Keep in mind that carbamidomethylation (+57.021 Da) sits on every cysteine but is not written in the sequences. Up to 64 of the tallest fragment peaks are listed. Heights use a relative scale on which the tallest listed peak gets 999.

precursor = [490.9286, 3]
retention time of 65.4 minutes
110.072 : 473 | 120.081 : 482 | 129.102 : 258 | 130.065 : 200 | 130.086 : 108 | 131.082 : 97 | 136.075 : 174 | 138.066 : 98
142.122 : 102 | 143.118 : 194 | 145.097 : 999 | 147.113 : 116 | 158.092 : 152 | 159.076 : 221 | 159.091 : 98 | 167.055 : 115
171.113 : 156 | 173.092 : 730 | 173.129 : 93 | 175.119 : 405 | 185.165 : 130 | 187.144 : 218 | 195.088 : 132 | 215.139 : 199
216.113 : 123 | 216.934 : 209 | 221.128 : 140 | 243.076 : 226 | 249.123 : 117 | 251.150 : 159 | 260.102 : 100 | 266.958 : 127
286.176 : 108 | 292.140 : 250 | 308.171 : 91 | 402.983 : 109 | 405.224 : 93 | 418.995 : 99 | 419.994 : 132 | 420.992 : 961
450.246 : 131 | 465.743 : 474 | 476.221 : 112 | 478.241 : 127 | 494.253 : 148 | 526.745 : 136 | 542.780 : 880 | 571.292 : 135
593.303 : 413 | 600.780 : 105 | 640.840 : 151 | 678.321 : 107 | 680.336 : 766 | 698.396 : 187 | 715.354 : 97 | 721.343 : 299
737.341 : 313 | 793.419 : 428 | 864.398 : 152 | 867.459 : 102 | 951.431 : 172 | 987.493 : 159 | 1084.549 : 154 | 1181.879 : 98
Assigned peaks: 175.119 -> y1 +R, 450.246 -> y4 +AFG, 680.336 -> y6 +TE, 793.419 -> y7 +I, 465.743 -> y8^2 +H, 987.493 -> y9 +G, 494.253 -> y9^2, 1084.549 -> y10 +P, 542.780 -> y10^2, 593.303 -> y11^2 +T, 173.092 -> b2 +TA, 286.176 -> b3 +L, 158.092 -> y1-NH3, 640.840 -> y12-H2O^2, 145.097 -> a2, 187.144 -> internal LT-CO, 195.088 -> internal GH, 215.139 -> internal LT, 251.150 -> internal HI, 292.140 -> internal PGH, 308.171 -> internal GHI, 405.224 -> internal PGHI, 110.072 -> imm. H, 120.081 -> imm. F
Candidate sequences:
* TALTPGHITEAFGR, 0.99
Mods: none
Elemental formula: C65H103N19O20
Calculated mass: 1469.7627 Da
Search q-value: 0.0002
From protein: Histone acetyltransferase PCAF/SAGA, subunit SUPT3H/SPT3 (A0A0F7SJL5)
Residues: 420-433
Organism: Phaffia rhodozyma

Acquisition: Sample species: Phaffia rhodozyma. Experimental condition: strain: CBS 6938; genotype: wild type; material: cells; time: 12 h culture; extract: K-ε-GG ubiquitin remnant peptide enrichment. Protease: trypsin. Fragmentation by HCD; spectra measured on Q Exactive HF-X.